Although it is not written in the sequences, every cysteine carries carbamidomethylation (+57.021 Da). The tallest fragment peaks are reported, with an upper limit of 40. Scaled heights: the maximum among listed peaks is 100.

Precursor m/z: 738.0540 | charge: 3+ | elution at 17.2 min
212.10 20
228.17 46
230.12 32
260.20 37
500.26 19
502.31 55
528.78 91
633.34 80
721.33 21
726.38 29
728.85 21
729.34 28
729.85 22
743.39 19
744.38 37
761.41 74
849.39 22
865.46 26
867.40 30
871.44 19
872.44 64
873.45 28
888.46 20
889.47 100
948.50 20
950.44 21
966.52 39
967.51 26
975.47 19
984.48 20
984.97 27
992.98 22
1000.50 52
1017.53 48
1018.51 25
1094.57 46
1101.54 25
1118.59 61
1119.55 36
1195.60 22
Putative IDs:
- VKPTGGPGGGGTQTQQQMNQLK, highly likely, 90%
Modifications: none | Elemental formula: C91H154N30O32S | Calculated monoisotopic mass: 2211.1066 Da | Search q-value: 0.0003 | From protein: Probable ATP-dependent RNA helicase DDX6 (DDX6, P26196) | Residues: 25-46 | Organism: Homo sapiens | Precursor neutral mass: 2211.140 Da | Peptide ends: one end was not made by the enzyme | Order not fixed by the main ion series: V1-K2, P3-G11, N19-Q20, L21-K22
Fragment ions: 260.20 y2; 502.31 y4; 633.34 y5; 761.41 y6; 889.47 y7; 1017.53 y8; 1118.59 y9; 992.98 y20^2; 228.17 b2; 865.46 b11; 966.52 b12; 1094.57 b13; 1195.60 b14; 726.38 b16^2; 744.38 y6-NH3; 872.44 y7-NH3; 1000.50 y8-NH3; 1101.54 y9-NH3; 984.48 y20-NH3^2; 948.50 b12-H2O; 212.10 int(GGP); 230.12 int(TQ)

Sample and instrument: organism=Homo sapiens. Conditions of this sample: strain: HK-2; material: cells. The digestion used trypsin. Acquired on Q Exactive with HCD.